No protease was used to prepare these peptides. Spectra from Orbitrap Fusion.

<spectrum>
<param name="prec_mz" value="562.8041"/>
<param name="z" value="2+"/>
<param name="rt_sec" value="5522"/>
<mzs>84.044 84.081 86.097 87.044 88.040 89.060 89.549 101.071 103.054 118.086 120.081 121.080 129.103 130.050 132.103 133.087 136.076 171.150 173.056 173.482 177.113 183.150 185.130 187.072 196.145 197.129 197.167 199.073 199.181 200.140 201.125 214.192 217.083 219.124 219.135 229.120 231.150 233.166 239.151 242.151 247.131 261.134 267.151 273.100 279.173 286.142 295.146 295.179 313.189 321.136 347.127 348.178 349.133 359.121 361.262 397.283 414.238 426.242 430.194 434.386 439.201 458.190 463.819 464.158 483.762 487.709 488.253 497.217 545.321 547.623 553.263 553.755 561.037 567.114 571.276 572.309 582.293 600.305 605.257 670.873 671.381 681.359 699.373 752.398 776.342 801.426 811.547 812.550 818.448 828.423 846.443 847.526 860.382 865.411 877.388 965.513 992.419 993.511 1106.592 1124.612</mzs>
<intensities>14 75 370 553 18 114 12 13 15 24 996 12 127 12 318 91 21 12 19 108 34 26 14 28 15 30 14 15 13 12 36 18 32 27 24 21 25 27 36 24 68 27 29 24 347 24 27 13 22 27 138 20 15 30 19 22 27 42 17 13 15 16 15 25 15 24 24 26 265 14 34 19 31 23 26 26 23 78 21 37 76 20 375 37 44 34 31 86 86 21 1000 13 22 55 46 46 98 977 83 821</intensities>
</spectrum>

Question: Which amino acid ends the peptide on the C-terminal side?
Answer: Leucine or isoleucine (L/I).

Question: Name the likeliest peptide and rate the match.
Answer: KLGDGEVFFL
Posterior probability: 99%

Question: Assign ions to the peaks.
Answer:
m/z 846.443: b8
m/z 120.081: imm F
m/z 993.511: b9
m/z 1124.612: precursor
m/z 699.373: b7
m/z 86.097: imm L/I
m/z 279.173: y2
m/z 132.103: y1
m/z 818.448: a8
m/z 600.305: b6
m/z 671.381: a7
m/z 84.081: imm K-NH3
m/z 865.411: y8-H2O
m/z 965.513: a9
m/z 426.242: y3
m/z 201.125: int(EV-CO)
m/z 359.121: int(GDGE)
m/z 267.151: int(FF-CO)
m/z 187.072: int(GE)
m/z 414.238: b4
m/z 295.146: int(FF)
m/z 572.309: a6
m/z 286.142: int(LGD)
m/z 488.253: b9-H2O²⁺
m/z 582.293: b6-H2O
m/z 229.120: int(EV)
m/z 681.359: b7-H2O
m/z 173.056: int(GD)
m/z 214.192: a2
m/z 88.040: imm D
m/z 84.044: imm E-H2O

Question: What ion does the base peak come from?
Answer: The signal at m/z 846.443 is annotated b8: the first 8 residues (KLGDGEVF), charge 1+.